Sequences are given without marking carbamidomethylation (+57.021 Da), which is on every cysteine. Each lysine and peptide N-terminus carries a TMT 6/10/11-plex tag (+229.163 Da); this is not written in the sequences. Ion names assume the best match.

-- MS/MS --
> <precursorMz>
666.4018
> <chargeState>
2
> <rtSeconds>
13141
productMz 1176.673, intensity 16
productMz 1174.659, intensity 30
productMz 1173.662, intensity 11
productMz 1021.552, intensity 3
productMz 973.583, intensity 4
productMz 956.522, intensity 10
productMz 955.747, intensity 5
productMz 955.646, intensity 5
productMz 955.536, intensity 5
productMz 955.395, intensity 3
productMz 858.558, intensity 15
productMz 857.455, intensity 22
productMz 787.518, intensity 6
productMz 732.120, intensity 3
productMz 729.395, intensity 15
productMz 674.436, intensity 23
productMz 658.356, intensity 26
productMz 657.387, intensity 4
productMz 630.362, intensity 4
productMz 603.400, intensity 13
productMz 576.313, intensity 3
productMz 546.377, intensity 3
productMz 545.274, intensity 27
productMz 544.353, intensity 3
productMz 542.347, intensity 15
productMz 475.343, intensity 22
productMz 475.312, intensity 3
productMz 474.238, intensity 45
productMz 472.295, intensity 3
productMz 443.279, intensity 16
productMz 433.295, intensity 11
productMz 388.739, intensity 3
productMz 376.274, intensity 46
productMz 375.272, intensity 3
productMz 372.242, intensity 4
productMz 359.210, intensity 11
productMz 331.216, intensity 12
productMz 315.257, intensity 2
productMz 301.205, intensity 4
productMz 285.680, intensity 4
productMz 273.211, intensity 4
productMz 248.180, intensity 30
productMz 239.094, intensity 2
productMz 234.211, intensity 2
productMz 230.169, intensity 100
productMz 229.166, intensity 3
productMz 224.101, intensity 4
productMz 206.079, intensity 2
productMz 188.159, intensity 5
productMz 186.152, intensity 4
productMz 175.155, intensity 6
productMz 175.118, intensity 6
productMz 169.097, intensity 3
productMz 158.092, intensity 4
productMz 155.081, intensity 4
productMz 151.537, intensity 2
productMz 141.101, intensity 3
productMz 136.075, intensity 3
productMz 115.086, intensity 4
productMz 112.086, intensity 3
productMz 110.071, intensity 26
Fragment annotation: 376.274 = y1+ | 475.343 = y2+ | 603.400 = y3+ | 674.436 = y4+ | 787.518 = y5+ | 858.558 = y6+ | 973.583 = y7+ | 359.210 = b1+ | 474.238 = b2+ | 545.274 = b3+ | 658.356 = b4+ | 729.395 = b5+ | 857.455 = b6+ | 956.522 = b7+ | 331.216 = a1+ | 630.362 = a4+ | 657.387 = parent-H2O++ | 230.169 = whole tag
Possible sequences:
1. EDALAQVK	0.99
Molecular formula: C53[13C]8H104N12[15N]2O18
Calculated mass: 1330.7862 Da
Error: +2.1 ppm
Explained intensity: 59%
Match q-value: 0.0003
Order taken from the database: none

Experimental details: Sample from Chlamydomonas reinhardtii. Peptides were produced with trypsin as the protease. For these spectra the fragmentation method was HCD.